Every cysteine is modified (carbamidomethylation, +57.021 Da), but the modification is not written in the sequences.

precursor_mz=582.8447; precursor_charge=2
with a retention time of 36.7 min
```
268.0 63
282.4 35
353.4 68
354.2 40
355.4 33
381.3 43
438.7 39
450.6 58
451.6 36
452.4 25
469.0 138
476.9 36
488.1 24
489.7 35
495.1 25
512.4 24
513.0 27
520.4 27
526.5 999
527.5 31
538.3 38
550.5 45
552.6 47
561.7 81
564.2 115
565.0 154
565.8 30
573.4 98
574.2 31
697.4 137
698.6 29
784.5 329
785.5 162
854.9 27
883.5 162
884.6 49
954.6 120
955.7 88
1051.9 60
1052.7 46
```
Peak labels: {"b3": 282.4, "a4": 353.4, "b4": 381.3, "y8-H2O^2": 469.0, "y9^2": 526.5, "y4": 550.5, "y5": 697.4, "y5 13C": 698.6, "y6": 784.5, "y6 13C": 785.5, "y7": 883.5, "y7 13C": 884.6, "y8": 954.6, "y8 13C": 955.7}
Best hit: IPAVSFVYLR
Probability correct: 99%
Competing matches: n/a
PTMs: none
Elemental formula: C57H89N13O13
Precursor mass error: +3.9 ppm
Explained intensity: 66%
Backbone bonds with an ion: 6 of 9
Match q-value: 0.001
From protein: phosphatidylinositol-3,5-bisphosphate 3-phosphatase (TB927.1.3300, Q4GYP3)
Species: Trypanosoma brucei
Measured neutral mass: 1163.675 Da

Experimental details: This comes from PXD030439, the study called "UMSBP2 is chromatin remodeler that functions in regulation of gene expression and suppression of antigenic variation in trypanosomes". Sample origin: Trypanosoma brucei. The study examines whether the Trypanosoma brucei zinc-finger protein UMSBP2 acts as a chromatin remodeler. Proteins binding UMSBP2 were captured from cell lysate on an affinity column carrying UMSBP2, eluted with high salt, separated by SDS-PAGE, and gel bands were identified by LC-MS/MS. Experimental condition: material: cell lysate; treatment: affinity pull-down with TbUMSBP2 bait; extract: high-salt eluate, SDS-PAGE gel band, tryptic digest. Enzymatic digestion was performed using trypsin. Fragmentation: CID; instrument: LTQ Orbitrap. The fragment scans are low resolution (about ±0.5 m/z).